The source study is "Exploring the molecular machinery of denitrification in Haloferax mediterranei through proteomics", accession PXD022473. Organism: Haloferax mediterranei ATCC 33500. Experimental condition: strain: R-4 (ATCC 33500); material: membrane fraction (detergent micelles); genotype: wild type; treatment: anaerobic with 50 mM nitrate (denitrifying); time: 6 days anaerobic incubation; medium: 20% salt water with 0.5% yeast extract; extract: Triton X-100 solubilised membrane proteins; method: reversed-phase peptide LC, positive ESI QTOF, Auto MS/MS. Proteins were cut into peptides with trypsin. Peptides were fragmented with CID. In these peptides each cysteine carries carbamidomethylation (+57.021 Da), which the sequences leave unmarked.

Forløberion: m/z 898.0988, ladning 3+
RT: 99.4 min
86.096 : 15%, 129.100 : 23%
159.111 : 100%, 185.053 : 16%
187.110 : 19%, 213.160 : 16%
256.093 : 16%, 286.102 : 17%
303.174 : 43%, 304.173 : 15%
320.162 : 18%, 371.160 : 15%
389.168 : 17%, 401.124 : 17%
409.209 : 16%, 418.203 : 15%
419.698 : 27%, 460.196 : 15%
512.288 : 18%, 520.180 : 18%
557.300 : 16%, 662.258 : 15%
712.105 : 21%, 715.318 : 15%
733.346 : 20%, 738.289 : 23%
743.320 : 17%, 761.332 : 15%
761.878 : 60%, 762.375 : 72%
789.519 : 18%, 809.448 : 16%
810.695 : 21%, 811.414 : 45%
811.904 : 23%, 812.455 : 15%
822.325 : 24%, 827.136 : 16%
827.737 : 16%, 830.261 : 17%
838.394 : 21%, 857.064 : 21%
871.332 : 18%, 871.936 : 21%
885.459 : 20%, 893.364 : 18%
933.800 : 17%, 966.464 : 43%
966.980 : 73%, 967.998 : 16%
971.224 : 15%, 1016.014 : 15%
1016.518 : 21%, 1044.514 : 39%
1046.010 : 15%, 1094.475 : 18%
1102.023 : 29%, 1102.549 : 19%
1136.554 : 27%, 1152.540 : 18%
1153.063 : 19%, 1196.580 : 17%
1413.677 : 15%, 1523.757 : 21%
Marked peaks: 303.174 is y2 +QR; 418.203 is y3 +D; 838.394 is y6 +PHW; 419.698 is y6^2; 966.464 is y8 +GA; 1136.554 is y10 +GL; 761.878 is y14^2; 811.414 is y15^2 +V; 1016.014 is y18^2 +VYF; 1044.514 is y19^2 +G; 1102.023 is y20^2 +D; 187.110 is b2 +SV; 389.168 is b4 +DS; 662.258 is b7 +TDG; 761.332 is b8 +V; 371.160 is b4-H2O; 743.320 is b8-H2O; 1152.540 is b11-H2O; 159.111 is a2; 320.162 is internal GVY; 86.096 is immonium L/I; 762.375 is y14^2 13C; 1016.518 is y18^2 13C
Candidates, best first:
  SVDSTDGVYFVPAFAGLGAPHWDQR, probability 99%
Modified residues: none
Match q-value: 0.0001
Protein match: Glycerol kinase (glpK, I3R4Z8)
Location: 346-370
Order not fixed by the main ion series: S1-V2, D3-S4, Y9-F10, P12-A15, G16-L17, G18-A19, P20-W22, Q24-R25